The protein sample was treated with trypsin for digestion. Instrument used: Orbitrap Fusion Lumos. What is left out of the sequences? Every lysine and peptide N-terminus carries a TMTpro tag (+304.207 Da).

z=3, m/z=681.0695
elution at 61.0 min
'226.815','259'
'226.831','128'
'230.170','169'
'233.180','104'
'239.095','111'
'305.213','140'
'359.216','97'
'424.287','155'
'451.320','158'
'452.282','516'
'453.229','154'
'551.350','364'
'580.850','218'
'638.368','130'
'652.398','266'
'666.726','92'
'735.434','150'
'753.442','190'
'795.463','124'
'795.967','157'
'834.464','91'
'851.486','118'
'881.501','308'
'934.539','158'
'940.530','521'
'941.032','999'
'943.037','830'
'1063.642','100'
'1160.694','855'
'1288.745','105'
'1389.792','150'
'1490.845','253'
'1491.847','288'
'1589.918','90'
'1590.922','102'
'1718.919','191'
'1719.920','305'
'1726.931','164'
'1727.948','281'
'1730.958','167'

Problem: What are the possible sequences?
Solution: FVTTQPVIEKDR
Match confidence: secure

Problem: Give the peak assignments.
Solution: y4 at 851.486 | y6 at 1063.642 | y7 at 1160.694 | y7++ at 580.850 | y8 at 1288.745 | y9 at 1389.792 | y10 at 1490.845 | y11 at 1589.918 | y11++ at 795.463 | b1 at 452.282 | b2 at 551.350 | b3 at 652.398 | b4 at 753.442 | b5 at 881.501 | y4-NH3 at 834.464 | b4-H2O at 735.434 | a1 at 424.287 | cleaved tag at 305.213 | y11++ iso1 at 795.967 | y10 iso1 at 1491.847 | y11 iso1 at 1590.922